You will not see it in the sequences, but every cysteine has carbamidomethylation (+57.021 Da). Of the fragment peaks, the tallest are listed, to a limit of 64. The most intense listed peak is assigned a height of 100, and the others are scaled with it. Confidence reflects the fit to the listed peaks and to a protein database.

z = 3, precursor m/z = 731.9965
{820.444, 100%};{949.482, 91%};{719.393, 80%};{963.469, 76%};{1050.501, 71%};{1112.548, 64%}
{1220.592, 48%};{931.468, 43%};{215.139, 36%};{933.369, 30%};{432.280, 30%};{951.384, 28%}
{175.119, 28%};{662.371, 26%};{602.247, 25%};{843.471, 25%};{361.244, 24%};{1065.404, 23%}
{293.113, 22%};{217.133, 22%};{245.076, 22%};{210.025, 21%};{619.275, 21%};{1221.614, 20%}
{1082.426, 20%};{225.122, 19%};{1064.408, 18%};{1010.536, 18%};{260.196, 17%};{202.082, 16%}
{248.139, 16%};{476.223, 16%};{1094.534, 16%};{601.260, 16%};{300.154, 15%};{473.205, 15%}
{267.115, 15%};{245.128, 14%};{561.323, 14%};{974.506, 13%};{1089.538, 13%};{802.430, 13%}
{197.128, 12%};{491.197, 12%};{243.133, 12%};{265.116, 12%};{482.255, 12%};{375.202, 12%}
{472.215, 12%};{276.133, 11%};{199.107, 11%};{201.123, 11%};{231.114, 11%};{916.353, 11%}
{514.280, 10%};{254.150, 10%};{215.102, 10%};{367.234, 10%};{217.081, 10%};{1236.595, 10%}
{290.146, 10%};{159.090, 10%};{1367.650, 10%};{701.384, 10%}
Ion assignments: y2 +LK = 260.196; y3 +T = 361.244; y4 +A = 432.280; y5 +E = 561.323; y6 +T = 662.371; y7 +G = 719.393; y8 +T = 820.444; y9 +E = 949.482; y10 +Y = 1112.548; b2 +QF = 276.133; b3 +V = 375.202; b5 +DE = 619.275; b8 +MSN = 951.384; b9 +M = 1082.426; y7-H2O = 701.384; y8-H2O = 802.430; y9-H2O = 931.468; y10-H2O = 1094.534; b4-H2O = 472.215; b4-NH3 = 473.205; b5-H2O = 601.260; b5-NH3 = 602.247; b8-H2O = 933.369; b9-H2O = 1064.408; b9-NH3 = 1065.404; a2 = 248.139; internal-TL-H2O = 197.128; internal-SN = 202.082; internal-VD = 215.102; internal-TL = 215.139; internal-DE-CO = 217.081; internal-DE = 245.076; internal-YE-CO = 265.116; internal-YE = 293.113
Possible identities: {"QFVDEMSNMYETGTEATLK": 0.99}
PTMs: none
Precursor error: +3.2 ppm
Neutral mass: 2192.968 Da

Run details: The study covers Leishmania tarentolae and Trypanosoma cruzi cruzi. Proteins were subjected to digestion with trypsin. Acquired on Q Exactive.